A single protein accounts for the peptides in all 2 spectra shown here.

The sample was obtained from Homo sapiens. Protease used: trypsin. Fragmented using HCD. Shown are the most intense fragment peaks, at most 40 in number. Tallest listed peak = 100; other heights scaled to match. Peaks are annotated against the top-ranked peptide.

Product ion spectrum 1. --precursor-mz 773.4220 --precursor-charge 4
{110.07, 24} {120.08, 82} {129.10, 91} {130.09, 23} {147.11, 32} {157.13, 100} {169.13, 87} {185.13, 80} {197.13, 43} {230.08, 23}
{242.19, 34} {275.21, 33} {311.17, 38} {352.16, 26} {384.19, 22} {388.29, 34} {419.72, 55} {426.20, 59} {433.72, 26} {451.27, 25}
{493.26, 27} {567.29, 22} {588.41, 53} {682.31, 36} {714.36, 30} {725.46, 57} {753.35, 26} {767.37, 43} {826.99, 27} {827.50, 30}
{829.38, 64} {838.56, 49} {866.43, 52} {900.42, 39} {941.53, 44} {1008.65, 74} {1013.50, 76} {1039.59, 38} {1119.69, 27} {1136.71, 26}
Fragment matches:
147.11  y1
275.21  y2
388.29  y3
588.41  y5
725.46  y6
1008.65  y9
1136.71  y10
826.99  y15++
941.53  y17++
1039.59  y19++
185.13  b2
767.37  b7
384.19  b7++
866.43  b8
433.72  b8++
1013.50  b9
129.10  y1-H2O
130.09  y1-NH3
1119.69  y10-NH3
157.13  a2
169.13  int. PV-CO
197.13  int. PV
230.08  int. ND
242.19  int. LK
311.17  int. PVN
352.16  int. DHV
426.20  int. PVND
451.27  int. IIHS
110.07  imm H
120.08  imm F
827.50  y15++ 13C
Call: IADSKDHVFPVNDGFQALQGIIHSILKK (prob. 99%)

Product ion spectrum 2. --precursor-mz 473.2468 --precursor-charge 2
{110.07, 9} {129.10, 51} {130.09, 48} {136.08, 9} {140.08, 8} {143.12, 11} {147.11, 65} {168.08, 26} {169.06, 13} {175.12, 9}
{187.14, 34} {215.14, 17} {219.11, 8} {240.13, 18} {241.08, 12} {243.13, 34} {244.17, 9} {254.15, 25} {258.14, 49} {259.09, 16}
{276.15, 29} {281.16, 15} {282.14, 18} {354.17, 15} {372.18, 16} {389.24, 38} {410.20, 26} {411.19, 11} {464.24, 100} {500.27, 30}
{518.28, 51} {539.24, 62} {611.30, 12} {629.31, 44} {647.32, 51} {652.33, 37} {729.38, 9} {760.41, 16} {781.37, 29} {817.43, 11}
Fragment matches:
147.11  y1
276.15  y2
389.24  y3
518.28  y4
647.32  y5
760.41  y6
817.43  y7
129.10  y1-H2O
130.09  y1-NH3
258.14  y2-H2O
500.27  y4-H2O
629.31  y5-H2O
168.08  b2-H2O
169.06  b2-NH3
281.16  b3-H2O
282.14  b3-NH3
410.20  b4-H2O
411.19  b4-NH3
539.24  b5-H2O
652.33  b6-H2O
781.37  b7-H2O
464.24  p-H2O++
215.14  int. LE-CO
241.08  int. EE-H2O
243.13  int. LE
259.09  int. EE
354.17  int. LEE-H2O
372.18  int. LEE
Call: QGLEELQ(deam)K (prob. 99%)

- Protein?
  Anthrax toxin receptor 1 (ANTXR1, Q9H6X2).

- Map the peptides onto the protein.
  QGLEELQK (104-111), IADSKDHVFPVNDGFQALQGIIHSILKK (191-218).

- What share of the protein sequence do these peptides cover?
  covered=36; length=564 residues; coverage=6%